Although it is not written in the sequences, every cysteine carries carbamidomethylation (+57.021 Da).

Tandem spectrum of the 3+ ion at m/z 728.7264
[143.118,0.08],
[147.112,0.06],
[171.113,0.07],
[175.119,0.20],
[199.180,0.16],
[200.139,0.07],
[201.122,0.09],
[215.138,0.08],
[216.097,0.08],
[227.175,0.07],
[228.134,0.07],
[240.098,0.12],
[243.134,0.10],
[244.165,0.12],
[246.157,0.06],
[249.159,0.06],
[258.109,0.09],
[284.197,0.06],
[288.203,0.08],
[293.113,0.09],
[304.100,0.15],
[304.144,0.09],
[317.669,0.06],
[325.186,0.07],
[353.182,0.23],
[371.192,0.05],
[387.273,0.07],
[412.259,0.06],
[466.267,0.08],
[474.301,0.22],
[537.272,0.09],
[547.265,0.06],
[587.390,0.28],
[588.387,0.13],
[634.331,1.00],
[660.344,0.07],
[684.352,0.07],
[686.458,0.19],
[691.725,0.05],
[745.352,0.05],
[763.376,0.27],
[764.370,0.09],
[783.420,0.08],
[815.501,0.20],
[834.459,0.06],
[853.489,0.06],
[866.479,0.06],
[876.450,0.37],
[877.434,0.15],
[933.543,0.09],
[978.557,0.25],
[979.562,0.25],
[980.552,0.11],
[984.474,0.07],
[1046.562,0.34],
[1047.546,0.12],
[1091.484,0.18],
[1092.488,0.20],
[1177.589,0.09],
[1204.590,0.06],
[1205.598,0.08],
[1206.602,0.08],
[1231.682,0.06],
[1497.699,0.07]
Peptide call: EQLLEAVQNLGLLEPGSFAR, 99%
Mods: none
Chemical formula: C97H158N26O31
Calculated mass: 2183.1586 Da
Mass error: -0.6 ppm
Backbone bonds with an ion: 11 of 19
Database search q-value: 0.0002
Neutral mass: 2183.157 Da
Order not fixed by the main ion series: E1-Q2, L4-A6, Q8-L10, G11-L12, G16-F18
Ion assignments:
y1: 175.119
y2: 246.157
y5: 537.272
y6: 634.331
y6^2+: 317.669
y7: 763.376
y8: 876.450
y10: 1046.562
b2: 258.109
b3: 371.192
b6: 684.352
b7: 783.420
y7-H2O: 745.352
b2-H2O: 240.098
b3-H2O: 353.182
b4-H2O: 466.267
internal LGL: 284.197

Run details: Sampled organism(s): Bos taurus. Recorded for this sample: material: anterior pituitary; treatment: high plane of nutrition; time: 21 weeks of age. Enzyme: trypsin. Instrument used: Q Exactive HF. Fragmentation used: HCD.